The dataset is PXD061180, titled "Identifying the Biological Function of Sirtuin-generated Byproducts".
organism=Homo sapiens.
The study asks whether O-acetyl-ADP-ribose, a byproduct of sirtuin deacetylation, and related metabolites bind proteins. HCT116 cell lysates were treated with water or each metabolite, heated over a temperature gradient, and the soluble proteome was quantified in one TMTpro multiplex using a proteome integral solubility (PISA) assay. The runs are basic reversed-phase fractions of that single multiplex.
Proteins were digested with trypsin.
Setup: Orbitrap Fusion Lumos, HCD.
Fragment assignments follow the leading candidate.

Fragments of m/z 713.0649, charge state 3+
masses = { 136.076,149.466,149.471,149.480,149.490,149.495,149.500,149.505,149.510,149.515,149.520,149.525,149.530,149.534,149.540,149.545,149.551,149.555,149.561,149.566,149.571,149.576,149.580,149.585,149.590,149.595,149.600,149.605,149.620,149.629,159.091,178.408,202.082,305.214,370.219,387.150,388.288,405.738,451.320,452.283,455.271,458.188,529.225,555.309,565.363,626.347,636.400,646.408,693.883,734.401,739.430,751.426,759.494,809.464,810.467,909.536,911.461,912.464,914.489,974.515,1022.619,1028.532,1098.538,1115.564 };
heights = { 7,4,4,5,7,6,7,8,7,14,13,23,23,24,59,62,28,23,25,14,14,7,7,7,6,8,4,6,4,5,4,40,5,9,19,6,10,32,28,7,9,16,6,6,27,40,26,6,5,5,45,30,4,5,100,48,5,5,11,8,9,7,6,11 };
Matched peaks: y(1) +K(+304.21) = 451.320; y(2) +N = 565.363; y(3) +A = 636.400; y(4) +D = 751.426; y(5) +Y = 914.489; y(6) +N = 1028.532; y(7) +S = 1115.564; b(2) +(+304.21)-SY = 555.309; b(3) +A = 626.347; b(4) +L = 739.430; b(5) +A = 810.467; b(6) +V = 909.536; b(7) +L = 1022.619; y(4)-NH3 = 734.401; y(7)-NH3 = 1098.538; Y immonium = 136.076; cleaved tag = 305.214
Sequences that fit:
- (+304.21)-SYALAVLSNYDANK(+304.21) (prob. 99%)
Elemental formula: C84[13C]14H155N19[15N]4O29 | Monoisotopic mass: 2136.1712 Da | Share of listed intensity explained: 40% | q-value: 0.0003 | Source protein: Epidermal growth factor receptor (EGFR, P00533) | Protein positions: 116-129 | Species: Homo sapiens | Observed mass: 2136.173 Da | Stretches of unproven order: S1-Y2